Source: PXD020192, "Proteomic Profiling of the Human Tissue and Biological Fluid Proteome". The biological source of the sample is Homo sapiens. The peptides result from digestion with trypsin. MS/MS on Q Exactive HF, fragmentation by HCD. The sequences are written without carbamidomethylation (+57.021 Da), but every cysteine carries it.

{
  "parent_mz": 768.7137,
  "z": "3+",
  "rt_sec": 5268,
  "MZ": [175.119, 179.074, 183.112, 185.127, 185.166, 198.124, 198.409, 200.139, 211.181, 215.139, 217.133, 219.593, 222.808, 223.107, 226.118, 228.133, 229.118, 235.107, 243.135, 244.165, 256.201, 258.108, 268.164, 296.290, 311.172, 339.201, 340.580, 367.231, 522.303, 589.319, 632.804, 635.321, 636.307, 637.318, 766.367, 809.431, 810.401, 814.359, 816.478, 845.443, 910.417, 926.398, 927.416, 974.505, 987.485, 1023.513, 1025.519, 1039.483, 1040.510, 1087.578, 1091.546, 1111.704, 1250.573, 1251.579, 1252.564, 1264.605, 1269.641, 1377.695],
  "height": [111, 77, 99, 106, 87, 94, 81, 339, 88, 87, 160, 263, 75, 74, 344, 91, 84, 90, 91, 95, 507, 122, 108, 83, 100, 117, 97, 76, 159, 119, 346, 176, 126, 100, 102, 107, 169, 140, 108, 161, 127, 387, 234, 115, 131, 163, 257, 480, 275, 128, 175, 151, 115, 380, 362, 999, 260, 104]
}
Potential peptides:
- QEKDQQGIIPQLCEDLFSR: 99%
Modified residues: only the fixed ones; Theoretical neutral mass: 2303.1216 Da; Mass error: -1.0 ppm; Matched intensity: 33%; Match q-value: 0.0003; Protein match: Kinesin-like protein KIF1A (KIF1A, Q12756); Residues: 111-129; Measured neutral mass: 2303.119 Da; Order not shown by the fragments: Q1-E2, K3-G7, P10-Q11, L16-S18
Peaks accounted for: 175.12 [y1], 258.11 [b2], 339.20 [int. IPQ], 522.30 [y4], 632.80 [y10^2], 637.32 [y5], 766.37 [y6], 814.36 [b7], 910.42 [b8-17], 926.40 [y7], 1023.51 [b9-17], 1039.48 [y8], 1264.61 [y10], 1377.70 [y11]